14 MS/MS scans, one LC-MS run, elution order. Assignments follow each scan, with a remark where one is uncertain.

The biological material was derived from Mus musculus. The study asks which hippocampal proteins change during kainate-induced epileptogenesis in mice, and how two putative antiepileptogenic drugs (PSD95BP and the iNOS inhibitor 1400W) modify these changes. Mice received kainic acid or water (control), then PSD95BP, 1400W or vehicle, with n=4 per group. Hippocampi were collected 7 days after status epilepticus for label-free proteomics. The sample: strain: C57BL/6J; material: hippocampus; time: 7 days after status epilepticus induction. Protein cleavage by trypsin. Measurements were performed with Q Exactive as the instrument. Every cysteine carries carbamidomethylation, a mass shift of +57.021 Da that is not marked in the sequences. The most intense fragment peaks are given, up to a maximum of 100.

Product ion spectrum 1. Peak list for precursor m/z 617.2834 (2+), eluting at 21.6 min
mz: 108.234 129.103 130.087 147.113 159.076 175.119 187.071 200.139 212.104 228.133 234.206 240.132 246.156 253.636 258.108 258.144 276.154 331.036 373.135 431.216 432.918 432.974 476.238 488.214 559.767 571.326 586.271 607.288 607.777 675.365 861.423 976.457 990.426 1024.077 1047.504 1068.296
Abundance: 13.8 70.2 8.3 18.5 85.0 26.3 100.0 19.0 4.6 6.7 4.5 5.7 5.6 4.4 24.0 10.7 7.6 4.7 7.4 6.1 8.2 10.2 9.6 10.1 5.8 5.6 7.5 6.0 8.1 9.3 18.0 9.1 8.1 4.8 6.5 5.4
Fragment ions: 147.11 -> y1+ +K, 276.15 -> y2+ +E, 476.24 -> y4+ +AE, 675.37 -> y6+ +AK, 861.42 -> y8+ +GE, 431.22 -> y8++, 976.46 -> y9+ +D, 1047.50 -> y10+ +A, 559.77 -> y11++ +A, 187.07 -> b2+ +DA, 258.11 -> b3+ +A, 373.14 -> b4+ +D, 129.10 -> y1-H2O+, 130.09 -> y1-NH3+, 258.14 -> y2-H2O+, 159.08 -> a2+, 200.14 -> int(AK)
Candidates, best first:
1. DAADGEAKAEEK	99%

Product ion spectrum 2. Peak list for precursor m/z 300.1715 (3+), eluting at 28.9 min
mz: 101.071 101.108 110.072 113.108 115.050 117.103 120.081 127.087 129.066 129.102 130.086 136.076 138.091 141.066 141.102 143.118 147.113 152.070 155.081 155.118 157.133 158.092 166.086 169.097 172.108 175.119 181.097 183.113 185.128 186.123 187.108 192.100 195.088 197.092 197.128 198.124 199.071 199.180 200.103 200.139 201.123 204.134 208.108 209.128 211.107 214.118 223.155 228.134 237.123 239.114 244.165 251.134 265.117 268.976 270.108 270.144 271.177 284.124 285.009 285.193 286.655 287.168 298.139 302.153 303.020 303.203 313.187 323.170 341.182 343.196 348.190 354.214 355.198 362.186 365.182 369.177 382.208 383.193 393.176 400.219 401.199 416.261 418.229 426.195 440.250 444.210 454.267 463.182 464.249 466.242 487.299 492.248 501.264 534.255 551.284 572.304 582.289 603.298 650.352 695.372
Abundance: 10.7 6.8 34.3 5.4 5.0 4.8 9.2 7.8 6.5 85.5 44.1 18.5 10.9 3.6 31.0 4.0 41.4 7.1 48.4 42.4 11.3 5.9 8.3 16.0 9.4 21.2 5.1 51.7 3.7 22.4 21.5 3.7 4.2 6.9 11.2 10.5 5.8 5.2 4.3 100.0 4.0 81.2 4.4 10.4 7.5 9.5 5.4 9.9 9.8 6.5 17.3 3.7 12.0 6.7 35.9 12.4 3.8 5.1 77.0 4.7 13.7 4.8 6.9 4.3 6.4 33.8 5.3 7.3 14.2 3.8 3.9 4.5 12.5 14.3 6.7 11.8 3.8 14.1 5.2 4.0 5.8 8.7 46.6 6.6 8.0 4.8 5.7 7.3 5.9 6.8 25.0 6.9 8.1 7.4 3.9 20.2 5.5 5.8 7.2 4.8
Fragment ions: 147.11 -> y1+ +K, 244.17 -> y2+ +P, 501.26 -> y4+ +EQ, 251.13 -> y4++, 572.30 -> y5+ +A, 286.66 -> y5++, 129.10 -> y1-H2O+, 130.09 -> y1-NH3+, 354.21 -> y3-H2O+, 355.20 -> y3-NH3+, 101.11 -> a1+, 101.07 -> immonium Q
Candidates, best first:
1. KTPAEQPK	65%
2. PGDLVGVNK	15%
More than one sequence is compatible with the scan.

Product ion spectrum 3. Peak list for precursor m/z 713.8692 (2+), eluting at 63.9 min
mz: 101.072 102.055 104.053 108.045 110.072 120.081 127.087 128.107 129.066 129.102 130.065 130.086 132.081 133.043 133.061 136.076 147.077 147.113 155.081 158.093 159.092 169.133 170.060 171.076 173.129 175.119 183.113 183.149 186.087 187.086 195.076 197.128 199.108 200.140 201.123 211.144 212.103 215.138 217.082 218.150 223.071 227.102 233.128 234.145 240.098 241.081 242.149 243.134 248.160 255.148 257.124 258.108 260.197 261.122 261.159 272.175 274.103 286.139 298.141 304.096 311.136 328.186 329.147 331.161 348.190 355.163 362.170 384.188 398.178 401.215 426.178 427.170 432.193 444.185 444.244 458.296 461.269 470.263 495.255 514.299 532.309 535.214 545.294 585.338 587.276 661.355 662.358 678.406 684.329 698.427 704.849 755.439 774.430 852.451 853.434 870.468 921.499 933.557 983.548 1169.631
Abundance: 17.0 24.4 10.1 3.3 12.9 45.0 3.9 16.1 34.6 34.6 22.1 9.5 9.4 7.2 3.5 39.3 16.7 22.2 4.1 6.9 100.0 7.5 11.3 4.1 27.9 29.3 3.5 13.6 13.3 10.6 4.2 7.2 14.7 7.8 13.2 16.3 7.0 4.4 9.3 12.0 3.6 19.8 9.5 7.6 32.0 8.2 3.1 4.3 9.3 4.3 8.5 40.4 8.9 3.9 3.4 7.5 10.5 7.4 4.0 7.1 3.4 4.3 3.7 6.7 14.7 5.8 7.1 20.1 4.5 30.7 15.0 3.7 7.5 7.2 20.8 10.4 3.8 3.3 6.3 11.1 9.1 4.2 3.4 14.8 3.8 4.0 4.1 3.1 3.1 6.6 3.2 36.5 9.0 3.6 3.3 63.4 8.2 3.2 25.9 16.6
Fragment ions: 175.12 -> y1+ +R, 272.18 -> y2+ +P, 514.30 -> y4+ +EL, 870.47 -> y7+ +RAE, 1169.63 -> y10+ +LAD, 258.11 -> b2+ +QE, 158.09 -> y1-NH3+, 255.15 -> y2-NH3+, 240.10 -> b2-H2O+, 241.08 -> b2-NH3+, 384.19 -> b7-NH3++, 101.07 -> a1+, 102.06 -> immonium E
Candidates, best first:
1. QELADRAEELPR	85%
Looks chimeric with: EQWLNGLALPER (2+), giving 401.22 -> y3+, 444.19 -> b3+, 585.34 -> y5+, 755.44 -> y7+

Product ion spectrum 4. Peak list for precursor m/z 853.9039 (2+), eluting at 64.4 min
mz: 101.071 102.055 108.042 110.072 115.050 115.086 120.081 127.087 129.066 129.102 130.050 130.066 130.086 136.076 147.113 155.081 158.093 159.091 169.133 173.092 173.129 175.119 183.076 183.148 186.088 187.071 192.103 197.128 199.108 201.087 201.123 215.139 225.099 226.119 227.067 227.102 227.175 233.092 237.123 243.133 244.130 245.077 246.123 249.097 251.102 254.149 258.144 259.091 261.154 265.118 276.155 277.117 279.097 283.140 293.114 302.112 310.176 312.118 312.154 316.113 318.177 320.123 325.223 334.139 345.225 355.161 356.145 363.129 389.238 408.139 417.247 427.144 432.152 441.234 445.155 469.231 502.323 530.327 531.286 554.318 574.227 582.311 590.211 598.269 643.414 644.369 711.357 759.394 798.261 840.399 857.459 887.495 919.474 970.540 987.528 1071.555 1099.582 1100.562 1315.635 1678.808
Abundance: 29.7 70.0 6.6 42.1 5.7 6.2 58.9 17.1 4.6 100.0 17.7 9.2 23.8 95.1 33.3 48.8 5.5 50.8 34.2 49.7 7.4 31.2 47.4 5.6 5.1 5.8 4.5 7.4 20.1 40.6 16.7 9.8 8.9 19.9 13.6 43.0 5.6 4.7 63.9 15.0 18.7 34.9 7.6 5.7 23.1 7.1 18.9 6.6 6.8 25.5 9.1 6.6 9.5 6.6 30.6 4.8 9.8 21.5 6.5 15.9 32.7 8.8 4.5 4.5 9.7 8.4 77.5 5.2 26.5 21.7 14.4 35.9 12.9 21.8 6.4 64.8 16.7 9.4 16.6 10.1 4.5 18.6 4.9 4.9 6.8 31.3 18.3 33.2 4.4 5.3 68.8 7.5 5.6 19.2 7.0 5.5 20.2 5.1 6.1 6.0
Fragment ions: 147.11 -> y1+ +K, 276.16 -> y2+ +E, 389.24 -> y3+ +L, 502.32 -> y4+ +I, 857.46 -> y7+ +PEE, 970.54 -> y8+ +L, 1099.58 -> y9+ +E, 201.09 -> b2+ +EA, 445.16 -> b4+ +ED, 129.10 -> y1-H2O+, 130.09 -> y1-NH3+, 258.14 -> y2-H2O+, 183.08 -> b2-H2O+, 312.12 -> b3-H2O+, 427.14 -> b4-H2O+, 590.21 -> b5-H2O+, 102.06 -> a1+, 173.09 -> a2+, 316.11 -> int(AED), 356.15 -> int(PEE), 408.14 -> int(EDY), 469.23 -> int(ELPE), 582.31 -> int(PEEIL), 711.36 -> int(PEEILE), 136.08 -> immonium Y
Candidates, best first:
1. EAEDYELPEEILEK	99%
Looks chimeric with: TYSWDNAQVILVGNK (2+), giving 261.15 -> y2+, 265.12 -> b2+, 318.18 -> y3+, 417.25 -> y4+, 530.33 -> y5+, 643.41 -> y6+

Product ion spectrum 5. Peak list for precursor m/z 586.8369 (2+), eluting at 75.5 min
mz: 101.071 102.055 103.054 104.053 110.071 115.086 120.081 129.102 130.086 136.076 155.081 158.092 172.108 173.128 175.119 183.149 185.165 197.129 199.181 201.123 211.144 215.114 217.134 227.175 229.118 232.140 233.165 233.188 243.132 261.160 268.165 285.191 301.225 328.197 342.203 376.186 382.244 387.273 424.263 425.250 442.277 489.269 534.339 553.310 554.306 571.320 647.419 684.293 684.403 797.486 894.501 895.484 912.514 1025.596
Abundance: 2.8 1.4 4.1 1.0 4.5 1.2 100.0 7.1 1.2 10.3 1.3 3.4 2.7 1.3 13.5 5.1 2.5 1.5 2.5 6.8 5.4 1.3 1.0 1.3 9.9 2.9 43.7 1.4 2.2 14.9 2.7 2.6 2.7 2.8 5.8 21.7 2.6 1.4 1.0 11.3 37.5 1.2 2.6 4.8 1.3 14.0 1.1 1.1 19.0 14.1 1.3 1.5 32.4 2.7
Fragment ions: 175.12 -> y1+ +R, 232.14 -> y2+ +G, 442.28 -> y4+ +PL, 571.32 -> y5+ +E, 684.40 -> y6+ +L, 797.49 -> y7+ +L, 912.51 -> y8+ +D, 1025.60 -> y9+ +L, 261.16 -> b2+ +FL, 376.19 -> b3+ +D, 489.27 -> b4+ +L, 158.09 -> y1-NH3+, 215.11 -> y2-NH3+, 328.20 -> y3-NH3+, 424.26 -> y4-H2O+, 425.25 -> y4-NH3+, 553.31 -> y5-H2O+, 894.50 -> y8-H2O+, 895.48 -> y8-NH3+, 233.17 -> a2+, 183.15 -> int(PL-CO), 199.18 -> int(LL-CO), 201.12 -> int(LD-CO), 211.14 -> int(PL), 227.18 -> int(LL), 229.12 -> int(LD), 243.13 -> int(LE), 268.17 -> int(PLG), 342.20 -> int(LDL), 102.06 -> immonium E, 120.08 -> immonium F
Candidates, best first:
1. FLDLLEPLGR	99%

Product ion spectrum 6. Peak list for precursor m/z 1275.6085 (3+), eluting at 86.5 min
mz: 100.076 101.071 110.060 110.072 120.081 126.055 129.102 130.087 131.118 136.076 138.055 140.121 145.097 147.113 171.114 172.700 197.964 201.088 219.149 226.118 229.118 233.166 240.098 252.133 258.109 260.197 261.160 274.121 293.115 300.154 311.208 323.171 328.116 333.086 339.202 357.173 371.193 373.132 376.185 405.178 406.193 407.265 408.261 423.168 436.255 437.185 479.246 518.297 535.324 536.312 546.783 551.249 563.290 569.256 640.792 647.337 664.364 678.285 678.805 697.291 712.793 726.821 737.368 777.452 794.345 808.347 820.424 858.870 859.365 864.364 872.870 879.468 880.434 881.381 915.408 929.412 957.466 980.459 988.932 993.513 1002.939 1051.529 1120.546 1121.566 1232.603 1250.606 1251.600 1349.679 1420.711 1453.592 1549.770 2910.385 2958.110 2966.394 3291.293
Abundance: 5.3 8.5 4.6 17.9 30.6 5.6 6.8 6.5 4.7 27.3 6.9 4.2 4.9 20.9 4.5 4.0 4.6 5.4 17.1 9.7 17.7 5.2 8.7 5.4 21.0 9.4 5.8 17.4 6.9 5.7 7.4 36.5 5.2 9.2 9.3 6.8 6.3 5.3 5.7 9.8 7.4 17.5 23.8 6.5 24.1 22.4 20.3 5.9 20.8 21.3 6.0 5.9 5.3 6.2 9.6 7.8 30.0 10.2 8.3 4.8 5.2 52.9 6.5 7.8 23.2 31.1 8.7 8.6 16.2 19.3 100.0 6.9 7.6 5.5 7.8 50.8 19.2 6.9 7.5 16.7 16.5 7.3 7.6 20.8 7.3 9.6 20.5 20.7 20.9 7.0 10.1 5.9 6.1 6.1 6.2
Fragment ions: 147.11 -> y1+ +K, 260.20 -> y2+ +L, 407.27 -> y3+ +F, 536.31 -> y4+ +E, 664.36 -> y5+ +Q, 777.45 -> y6+ +L, 993.51 -> y8+ +DT, 1121.57 -> y9+ +Q, 1250.61 -> y10+ +E, 1349.68 -> y11+ +V, 1420.71 -> y12+ +A, 1549.77 -> y13+ +E, 129.10 -> y1-H2O+, 130.09 -> y1-NH3+, 518.30 -> y4-H2O+, 647.34 -> y5-NH3+, 1232.60 -> y10-H2O+, 252.13 -> b3-H2O+, 145.10 -> a2+, 300.15 -> int(VEA), 323.17 -> int(PPQ), 333.09 -> int(CGD), 339.20 -> int(PQI), 357.17 -> int(VEQ), 371.19 -> int(LQE), 373.13 -> int(EQD), 376.19 -> int(FVE), 405.18 -> int(QEF), 406.19 -> int(YEL), 436.26 -> int(PPQI), 535.32 -> int(PPQIV), 101.07 -> immonium Q, 110.07 -> immonium H, 120.08 -> immonium F, 136.08 -> immonium Y
Candidates, best first:
1. ATPPQIVNGNHYCGDYELFVEAVEQDTLQEFLK	90%

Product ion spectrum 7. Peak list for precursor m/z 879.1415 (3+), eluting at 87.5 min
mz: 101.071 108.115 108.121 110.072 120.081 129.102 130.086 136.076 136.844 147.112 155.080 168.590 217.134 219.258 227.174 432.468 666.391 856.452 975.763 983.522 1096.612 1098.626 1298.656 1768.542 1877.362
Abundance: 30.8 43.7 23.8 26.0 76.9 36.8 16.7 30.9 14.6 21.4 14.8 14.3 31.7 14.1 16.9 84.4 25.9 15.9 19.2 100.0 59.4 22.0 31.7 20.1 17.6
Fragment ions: 147.11 -> y1+ +K, 1298.66 -> y11+, 666.39 -> b7+, 983.52 -> b10+ +PYG, 1096.61 -> b11+ +I, 129.10 -> y1-H2O+, 130.09 -> y1-NH3+, 155.08 -> int(GP), 227.17 -> int(IL), 101.07 -> immonium Q, 120.08 -> immonium F, 136.08 -> immonium Y
Candidates, best first:
1. KGPNIVGPYGILQPFADAMKLFMK	60%

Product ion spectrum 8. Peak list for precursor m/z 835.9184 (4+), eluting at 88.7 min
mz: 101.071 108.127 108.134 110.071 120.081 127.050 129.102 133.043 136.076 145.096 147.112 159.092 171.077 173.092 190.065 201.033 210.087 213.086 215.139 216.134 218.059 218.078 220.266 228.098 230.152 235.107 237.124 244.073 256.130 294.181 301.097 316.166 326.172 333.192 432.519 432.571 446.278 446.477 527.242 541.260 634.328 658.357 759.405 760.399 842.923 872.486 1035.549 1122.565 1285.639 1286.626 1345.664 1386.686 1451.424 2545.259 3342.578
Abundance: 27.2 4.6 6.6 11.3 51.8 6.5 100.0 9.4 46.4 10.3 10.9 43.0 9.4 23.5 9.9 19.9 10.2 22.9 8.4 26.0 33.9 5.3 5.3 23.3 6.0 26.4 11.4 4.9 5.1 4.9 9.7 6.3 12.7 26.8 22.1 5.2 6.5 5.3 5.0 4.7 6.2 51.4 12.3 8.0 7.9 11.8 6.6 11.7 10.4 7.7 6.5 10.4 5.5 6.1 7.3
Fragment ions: 147.11 -> y1+ +K, 333.19 -> y2+ +W, 446.28 -> y3+ +L, 658.36 -> y5+ +PD, 759.41 -> y6+ +T, 872.49 -> y7+ +L, 1035.55 -> y8+ +Y, 1122.57 -> y9+ +S, 1285.64 -> y10+ +Y, 1386.69 -> y11+ +T, 634.33 -> y16+++, 218.06 -> b2+ +GC, 129.10 -> y1-H2O+, 316.17 -> y2-NH3+, 301.10 -> b3-H2O+, 190.07 -> a2+, 145.10 -> int(TA-CO), 173.09 -> int(TA), 213.09 -> int(PD), 215.14 -> int(TL), 216.13 -> int(SK), 326.17 -> int(PDL), 120.08 -> immonium F, 133.04 -> immonium C(cam), 136.08 -> immonium Y, 159.09 -> immonium W
Candidates, best first:
1. GCTATLGNFAKATFDAISKTYSYLTPDLWK	90%

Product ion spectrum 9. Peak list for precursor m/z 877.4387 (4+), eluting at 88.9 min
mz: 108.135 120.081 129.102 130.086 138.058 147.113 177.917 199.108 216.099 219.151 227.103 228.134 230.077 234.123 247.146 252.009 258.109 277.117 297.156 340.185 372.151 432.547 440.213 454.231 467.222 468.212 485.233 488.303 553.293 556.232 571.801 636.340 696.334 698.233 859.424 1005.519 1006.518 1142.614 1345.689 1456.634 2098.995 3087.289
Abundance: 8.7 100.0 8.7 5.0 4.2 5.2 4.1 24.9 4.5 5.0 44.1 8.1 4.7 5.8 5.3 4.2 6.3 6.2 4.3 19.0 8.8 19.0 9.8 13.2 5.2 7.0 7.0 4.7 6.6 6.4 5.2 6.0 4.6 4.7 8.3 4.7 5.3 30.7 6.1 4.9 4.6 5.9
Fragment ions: 147.11 -> y1+ +K, 488.30 -> y4+ +LEV, 1142.61 -> y10+, 571.80 -> y10++, 258.11 -> b2+ +QE, 372.15 -> b3+ +N, 485.23 -> b4+ +I, 859.42 -> b7+ +INF, 1006.52 -> b8+ +F, 129.10 -> y1-H2O+, 130.09 -> y1-NH3+, 467.22 -> b4-H2O+, 468.21 -> b4-NH3+, 199.11 -> int(TP), 216.10 -> int(SQ), 227.10 -> int(PE), 228.13 -> int(NI), 230.08 -> int(DN), 277.12 -> int(FE), 340.19 -> int(PEI), 454.23 -> int(PEIN), 556.23 -> int(PSQNE), 120.08 -> immonium F
Candidates, best first:
1. QENIINFFEDNFVPEINVTTPSQNEVLEVK	90%

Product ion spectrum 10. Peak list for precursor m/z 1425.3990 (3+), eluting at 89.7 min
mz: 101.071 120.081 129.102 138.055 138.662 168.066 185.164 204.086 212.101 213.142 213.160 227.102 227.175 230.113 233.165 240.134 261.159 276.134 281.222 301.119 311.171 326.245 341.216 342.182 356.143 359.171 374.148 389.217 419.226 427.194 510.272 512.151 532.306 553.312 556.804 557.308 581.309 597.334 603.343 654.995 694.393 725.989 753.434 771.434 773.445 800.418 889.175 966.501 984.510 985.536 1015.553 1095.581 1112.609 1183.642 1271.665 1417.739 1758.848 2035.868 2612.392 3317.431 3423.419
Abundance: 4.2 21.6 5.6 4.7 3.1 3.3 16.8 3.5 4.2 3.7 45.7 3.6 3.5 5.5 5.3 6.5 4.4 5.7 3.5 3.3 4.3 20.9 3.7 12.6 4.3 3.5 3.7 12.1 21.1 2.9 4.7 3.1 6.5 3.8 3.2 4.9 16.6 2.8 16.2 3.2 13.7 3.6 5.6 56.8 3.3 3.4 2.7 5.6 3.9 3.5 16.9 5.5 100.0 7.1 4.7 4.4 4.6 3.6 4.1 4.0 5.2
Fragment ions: 419.23 -> y4+, 532.31 -> y5+ +I, 603.34 -> y6+ +A, 771.43 -> y8+ +PA, 1015.55 -> y10+ +PF, 1112.61 -> y11+ +P, 556.80 -> y11++, 1183.64 -> y12+ +A, 1417.74 -> y14+ +FS, 213.16 -> b2+ +VL, 326.25 -> b3+ +L, 129.10 -> y1-H2O+, 1095.58 -> y11-NH3+, 185.16 -> a2+, 212.10 -> int(QT-H2O), 227.10 -> int(PE), 227.18 -> int(LL), 230.11 -> int(QT), 233.17 -> int(LF-CO), 240.13 -> int(PAA), 261.16 -> int(LF), 276.13 -> int(FQ), 341.22 -> int(VAAV), 342.18 -> int(PPF), 356.14 -> int(PEE), 374.15 -> int(NCV), 389.22 -> int(LFQ), 510.27 -> int(PPFPA), 581.31 -> int(PPFPAA), 597.33 -> int(PFPAAI), 101.07 -> immonium Q, 120.08 -> immonium F
Candidates, best first:
1. VLLFQTQSPEEMQGWINKINCVAAVFSAPPFPAAIGSQK	90%

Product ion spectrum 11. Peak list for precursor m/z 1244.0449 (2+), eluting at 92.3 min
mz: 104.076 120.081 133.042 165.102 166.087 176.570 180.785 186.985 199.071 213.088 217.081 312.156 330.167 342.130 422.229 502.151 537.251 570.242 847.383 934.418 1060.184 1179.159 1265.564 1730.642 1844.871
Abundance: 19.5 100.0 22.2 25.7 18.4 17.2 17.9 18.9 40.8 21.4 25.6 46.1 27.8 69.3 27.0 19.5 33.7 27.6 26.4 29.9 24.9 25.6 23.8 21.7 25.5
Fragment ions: 422.23 -> y4+, 537.25 -> y5+ +D, 847.38 -> y7+ +YF, 934.42 -> y8+ +S, 217.08 -> b2+ +ES, 330.17 -> b3+ +L, 199.07 -> b2-H2O+, 312.16 -> b3-H2O+, 213.09 -> int(PD), 342.13 -> int(PDE), 570.24 -> int(PDELD), 120.08 -> immonium F, 133.04 -> immonium C(cam)
Candidates, best first:
1. ESLFCPDELDSLFSYFDTSSK	90%

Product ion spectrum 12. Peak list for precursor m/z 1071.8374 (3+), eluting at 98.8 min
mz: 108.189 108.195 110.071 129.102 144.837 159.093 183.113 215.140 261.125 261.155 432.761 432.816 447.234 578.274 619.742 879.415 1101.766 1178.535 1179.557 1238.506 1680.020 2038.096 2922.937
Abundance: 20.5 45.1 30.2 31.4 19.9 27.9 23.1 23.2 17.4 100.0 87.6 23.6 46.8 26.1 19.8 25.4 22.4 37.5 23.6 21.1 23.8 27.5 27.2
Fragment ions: 261.16 -> y2+ +NK, 447.23 -> y3+ +W, 578.27 -> y4+ +M, 879.42 -> y7+ +LGM, 1178.54 -> y10+ +GQN, 1238.51 -> b13+, 129.10 -> y1-H2O+, 159.09 -> immonium W
Candidates, best first:
1. GGGVNEYGNMGAMAVTLAQTLGQNLGMMWNK	60%

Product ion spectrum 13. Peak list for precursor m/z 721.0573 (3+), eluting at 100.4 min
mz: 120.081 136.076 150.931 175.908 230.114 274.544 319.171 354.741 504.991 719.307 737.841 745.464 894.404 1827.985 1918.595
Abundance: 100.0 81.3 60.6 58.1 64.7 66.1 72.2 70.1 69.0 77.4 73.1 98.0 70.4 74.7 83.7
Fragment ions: 319.17 -> y3+ +SGR, 745.46 -> y7+, 719.31 -> b6+
Candidates, best first:
1. CTVQTEIQEIITSILLSGR	60%

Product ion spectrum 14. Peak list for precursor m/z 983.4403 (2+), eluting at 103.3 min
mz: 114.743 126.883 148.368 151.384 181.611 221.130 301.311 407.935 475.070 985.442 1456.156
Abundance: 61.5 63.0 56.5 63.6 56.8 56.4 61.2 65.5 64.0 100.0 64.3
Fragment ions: 985.44 -> b7+
Candidates, best first:
1. YWELTYEDCM(ox)DLLAK	60%